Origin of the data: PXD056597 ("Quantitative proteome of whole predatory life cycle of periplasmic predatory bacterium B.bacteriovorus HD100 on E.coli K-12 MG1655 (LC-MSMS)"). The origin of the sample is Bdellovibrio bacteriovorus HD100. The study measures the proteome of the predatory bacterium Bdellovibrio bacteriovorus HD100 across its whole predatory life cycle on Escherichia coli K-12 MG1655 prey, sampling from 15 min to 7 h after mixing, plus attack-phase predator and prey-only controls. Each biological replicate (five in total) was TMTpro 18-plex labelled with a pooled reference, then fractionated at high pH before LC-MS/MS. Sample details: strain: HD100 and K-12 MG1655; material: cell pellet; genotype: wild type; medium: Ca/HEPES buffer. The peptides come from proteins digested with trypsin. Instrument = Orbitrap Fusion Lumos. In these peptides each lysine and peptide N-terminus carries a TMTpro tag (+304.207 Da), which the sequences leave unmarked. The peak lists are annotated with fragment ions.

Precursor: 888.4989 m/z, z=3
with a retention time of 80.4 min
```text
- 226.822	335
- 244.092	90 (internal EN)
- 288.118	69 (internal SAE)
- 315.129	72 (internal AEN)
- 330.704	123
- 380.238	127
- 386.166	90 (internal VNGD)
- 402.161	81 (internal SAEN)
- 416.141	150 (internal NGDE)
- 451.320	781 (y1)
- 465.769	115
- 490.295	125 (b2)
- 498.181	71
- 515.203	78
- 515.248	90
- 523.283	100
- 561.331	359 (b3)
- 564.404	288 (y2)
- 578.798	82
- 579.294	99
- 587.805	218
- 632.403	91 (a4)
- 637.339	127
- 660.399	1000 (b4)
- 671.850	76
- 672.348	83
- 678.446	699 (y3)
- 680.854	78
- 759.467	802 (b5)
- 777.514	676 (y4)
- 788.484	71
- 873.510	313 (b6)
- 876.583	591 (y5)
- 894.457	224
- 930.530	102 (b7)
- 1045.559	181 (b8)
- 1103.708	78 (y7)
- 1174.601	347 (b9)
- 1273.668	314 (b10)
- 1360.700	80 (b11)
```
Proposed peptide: GQAVVNGDEVSAENIVVNLK, probability 99%
Modifications: only the fixed ones; Elemental formula: C103[13C]14H197N27[15N]4O38; Theoretical neutral mass: 2662.4787 Da; Mass error: -1.4 ppm; Matched intensity: 78%; Cleavages seen: 16 of 19; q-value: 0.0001; Protein match: Lipid/polyisoprenoid-binding YceI-like domain-containing protein (Bd2527, Q6MK83); Residues: 43-62; Residues whose order the peaks leave open: G1-Q2, A12-E13, N14-I15